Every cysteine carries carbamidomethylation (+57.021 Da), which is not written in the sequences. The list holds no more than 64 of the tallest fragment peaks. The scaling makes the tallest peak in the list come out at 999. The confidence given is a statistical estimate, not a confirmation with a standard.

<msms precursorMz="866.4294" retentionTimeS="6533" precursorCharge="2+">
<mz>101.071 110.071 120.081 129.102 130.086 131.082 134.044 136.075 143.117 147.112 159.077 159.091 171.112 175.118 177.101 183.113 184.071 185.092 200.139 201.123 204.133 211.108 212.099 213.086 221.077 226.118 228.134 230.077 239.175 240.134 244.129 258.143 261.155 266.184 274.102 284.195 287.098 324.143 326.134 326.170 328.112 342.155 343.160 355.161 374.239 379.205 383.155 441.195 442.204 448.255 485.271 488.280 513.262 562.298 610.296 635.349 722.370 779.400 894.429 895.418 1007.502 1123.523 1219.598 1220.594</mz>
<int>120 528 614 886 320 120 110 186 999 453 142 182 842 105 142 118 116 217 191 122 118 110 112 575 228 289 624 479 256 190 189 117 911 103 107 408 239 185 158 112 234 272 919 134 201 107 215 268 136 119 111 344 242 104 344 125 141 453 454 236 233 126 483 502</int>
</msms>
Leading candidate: GLINDPDIDGSFNINK
Confidence in the match: confident
Modified residues: none | Formula: C75H118N20O27 | Theoretical neutral mass: 1730.8475 Da | Share of listed intensity explained: 70% | From protein: Phospho-2-dehydro-3-deoxyheptonate aldolase (DASC09_002700, A0AAV5QEU8) | Location: 121-136 | Neutral mass: 1730.844 Da | Residues the ladder does not order: G1-L2, N4-D5, P6-D7
Annotation:
120.081 Imm-F
129.102 y1-H2O
130.086 y1-NH3
143.117 a2
147.112 y1
171.112 b2
185.092 internal-DP-CO
200.139 internal-IN-CO
213.086 internal-DP
228.134 internal-IN
230.077 internal-ND
244.129 y2-NH3
261.155 y2
266.184 b3-H2O
284.195 b3
326.170 internal-PDI
328.112 internal-DPD
343.160 internal-IND
374.239 y3
441.195 internal-DPDI
485.271 a5
488.280 y4
513.262 b5
610.296 y11++
635.349 y5
722.370 y6
779.400 y7
894.429 y8
1007.502 y9
1219.598 y11
1220.594 y11 M+1

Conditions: The analysed material came from Saccharomycopsis capsularis. Recorded for this sample: strain: CBS7262; material: cells; time: vegetative growth, 3 days; medium: YPD agar. Proteolysis was carried out with trypsin. Instrument = Q Exactive; fragmentation = HCD.